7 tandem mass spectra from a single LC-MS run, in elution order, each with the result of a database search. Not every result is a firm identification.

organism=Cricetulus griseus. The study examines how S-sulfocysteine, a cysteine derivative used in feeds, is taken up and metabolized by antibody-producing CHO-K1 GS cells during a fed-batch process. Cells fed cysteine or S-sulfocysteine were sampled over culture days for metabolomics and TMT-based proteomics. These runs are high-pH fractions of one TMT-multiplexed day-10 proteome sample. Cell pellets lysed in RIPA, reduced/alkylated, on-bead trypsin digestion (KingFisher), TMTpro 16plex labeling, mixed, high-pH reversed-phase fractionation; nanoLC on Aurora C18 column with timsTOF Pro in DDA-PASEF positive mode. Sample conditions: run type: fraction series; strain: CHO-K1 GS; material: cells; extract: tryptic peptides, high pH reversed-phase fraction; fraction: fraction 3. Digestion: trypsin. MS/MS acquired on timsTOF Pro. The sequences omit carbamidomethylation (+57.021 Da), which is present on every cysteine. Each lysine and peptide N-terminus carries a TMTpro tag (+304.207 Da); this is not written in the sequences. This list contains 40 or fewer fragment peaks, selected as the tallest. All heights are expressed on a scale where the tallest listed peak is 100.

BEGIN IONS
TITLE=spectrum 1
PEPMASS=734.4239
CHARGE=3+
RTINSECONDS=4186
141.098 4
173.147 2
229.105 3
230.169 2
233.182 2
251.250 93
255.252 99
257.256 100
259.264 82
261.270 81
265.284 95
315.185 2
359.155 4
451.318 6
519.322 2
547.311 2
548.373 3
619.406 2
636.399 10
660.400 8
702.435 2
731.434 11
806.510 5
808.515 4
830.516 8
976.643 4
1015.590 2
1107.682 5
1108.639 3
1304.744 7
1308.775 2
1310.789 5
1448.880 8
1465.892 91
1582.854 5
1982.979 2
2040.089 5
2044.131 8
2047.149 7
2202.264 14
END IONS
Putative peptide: TNASLKEDDAPK
Estimated confidence: 90%
Also possible: none
Calculated mass: 2200.2521 Da
Cleavages seen: 3 of 11
From protein: Nucleolar protein 1 (Nop2, G3GUM9)
Protein positions: 748-759
Taxon: Cricetulus griseus
Residues the ladder does not order: T1-D9
Peak assignments: 451.318 y1; 548.373 y2; 619.406 y3; 1582.854 b9
Likely interfering peptide: GGQLAVGQK/2 at m/z 733.45, with 636.399 y3; 660.400 b4; 731.434 b5; 806.510 y5; 1015.590 b8

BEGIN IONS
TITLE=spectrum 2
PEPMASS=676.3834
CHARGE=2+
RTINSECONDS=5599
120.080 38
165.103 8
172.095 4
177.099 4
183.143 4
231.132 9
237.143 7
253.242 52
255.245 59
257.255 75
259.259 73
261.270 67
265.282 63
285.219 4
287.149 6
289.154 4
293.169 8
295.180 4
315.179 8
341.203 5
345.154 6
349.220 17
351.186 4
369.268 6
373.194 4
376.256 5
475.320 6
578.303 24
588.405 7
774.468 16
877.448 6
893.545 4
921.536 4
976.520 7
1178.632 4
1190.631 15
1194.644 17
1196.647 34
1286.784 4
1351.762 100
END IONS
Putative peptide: AVLADFQQR
Estimated confidence: 90%
Also possible: none
Calculated mass: 1350.7580 Da
Cleavages seen: 5 of 8
Residues the ladder does not order: A4-D5, Q7-R9
Peak assignments: 578.303 y4; 877.448 y7; 976.520 y8; 376.256 b1; 475.320 b2; 588.405 b3; 774.468 b5; 921.536 b6; 893.545 a6; 1351.762 precursor; 120.080 imm. F

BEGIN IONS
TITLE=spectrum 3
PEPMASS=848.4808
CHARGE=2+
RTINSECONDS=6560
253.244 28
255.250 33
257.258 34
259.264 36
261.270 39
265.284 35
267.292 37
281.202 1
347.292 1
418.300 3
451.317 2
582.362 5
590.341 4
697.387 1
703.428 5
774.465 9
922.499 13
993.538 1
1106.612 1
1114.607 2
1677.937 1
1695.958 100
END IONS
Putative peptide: IGDLAPQDMK
Estimated confidence: 90%
Also possible: none
Calculated mass: 1694.9522 Da
Cleavages seen: 7 of 9
Residues the ladder does not order: G2-D3, P6-Q7
Peak assignments: 451.317 y1; 582.362 y2; 697.387 y3; 922.499 y5; 993.538 y6; 1106.612 y7; 418.300 b1; 590.341 b3; 703.428 b4; 774.465 b5; 1114.607 b8; 1695.958 precursor

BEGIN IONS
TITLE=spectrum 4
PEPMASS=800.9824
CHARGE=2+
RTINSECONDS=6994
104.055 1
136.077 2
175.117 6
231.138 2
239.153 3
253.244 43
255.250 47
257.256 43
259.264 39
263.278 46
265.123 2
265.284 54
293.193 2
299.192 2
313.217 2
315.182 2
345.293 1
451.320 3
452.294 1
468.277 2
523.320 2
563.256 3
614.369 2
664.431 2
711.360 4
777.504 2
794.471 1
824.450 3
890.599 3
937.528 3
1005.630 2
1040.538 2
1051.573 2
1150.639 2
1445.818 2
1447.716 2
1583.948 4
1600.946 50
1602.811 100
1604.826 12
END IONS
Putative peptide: DLFGSLNVK
Estimated confidence: 65%
Also possible: none
Peak assignments: 451.320 y1; 664.431 y3; 777.504 y4; 824.450 b5; 937.528 b6; 1051.573 b7; 1150.639 b8; 1600.946 precursor

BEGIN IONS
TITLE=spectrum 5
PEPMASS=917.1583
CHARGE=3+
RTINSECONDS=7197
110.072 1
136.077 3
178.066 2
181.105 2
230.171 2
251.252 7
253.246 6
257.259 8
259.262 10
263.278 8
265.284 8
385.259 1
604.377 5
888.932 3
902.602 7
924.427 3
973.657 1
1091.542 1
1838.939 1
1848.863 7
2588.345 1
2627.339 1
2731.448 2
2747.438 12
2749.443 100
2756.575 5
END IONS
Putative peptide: SLDDLQDYCQPHAPGALLK
Estimated confidence: 60%
Also possible: none
Peak assignments: 902.602 y6; 604.377 y9^2; 1091.542 b7; 924.427 b13^2; 2749.443 precursor; 110.072 imm. H; 136.077 imm. Y

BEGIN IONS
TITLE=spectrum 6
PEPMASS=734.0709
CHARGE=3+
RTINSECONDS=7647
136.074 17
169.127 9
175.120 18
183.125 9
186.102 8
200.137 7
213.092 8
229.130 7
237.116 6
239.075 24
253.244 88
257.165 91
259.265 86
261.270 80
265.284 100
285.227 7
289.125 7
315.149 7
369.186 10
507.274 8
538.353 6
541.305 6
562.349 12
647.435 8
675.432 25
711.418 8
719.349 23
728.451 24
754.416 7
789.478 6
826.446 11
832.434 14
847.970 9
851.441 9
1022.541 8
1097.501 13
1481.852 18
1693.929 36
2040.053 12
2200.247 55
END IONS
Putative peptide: SDPDLVAQNIDAVLNRR
Estimated confidence: 90%
Also possible: none
Calculated mass: 2199.1932 Da
Cleavages seen: 5 of 16
Residues the ladder does not order: S1-D2, P3-D4, V6-D11, A12-R16
Peak assignments: 175.120 y1; 728.451 y6; 1481.852 y13; 1693.929 y15; 507.274 b2; 719.349 b4; 832.434 b5; 711.418 y6-17; 826.446 y7-17

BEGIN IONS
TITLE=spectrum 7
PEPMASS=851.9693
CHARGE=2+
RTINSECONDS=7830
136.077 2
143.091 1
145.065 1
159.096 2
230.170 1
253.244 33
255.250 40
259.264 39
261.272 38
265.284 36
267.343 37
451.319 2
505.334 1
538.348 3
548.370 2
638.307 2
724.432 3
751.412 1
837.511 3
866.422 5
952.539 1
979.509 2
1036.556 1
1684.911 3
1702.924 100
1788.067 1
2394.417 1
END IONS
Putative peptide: SMDIDLWSK
Estimated confidence: 90%
Also possible: none
Calculated mass: 1701.9257 Da
Cleavages seen: 6 of 8
From protein: Leucine-rich PPR motif-containing protein, mitochondrial (Lrpprc, G3GV47)
Protein positions: 550-558
Taxon: Cricetulus griseus
Residues the ladder does not order: S1-D3
Peak assignments: 451.319 y1; 538.348 y2; 724.432 y3; 837.511 y4; 952.539 y5; 638.307 b3; 751.412 b4; 866.422 b5; 979.509 b6; 1702.924 precursor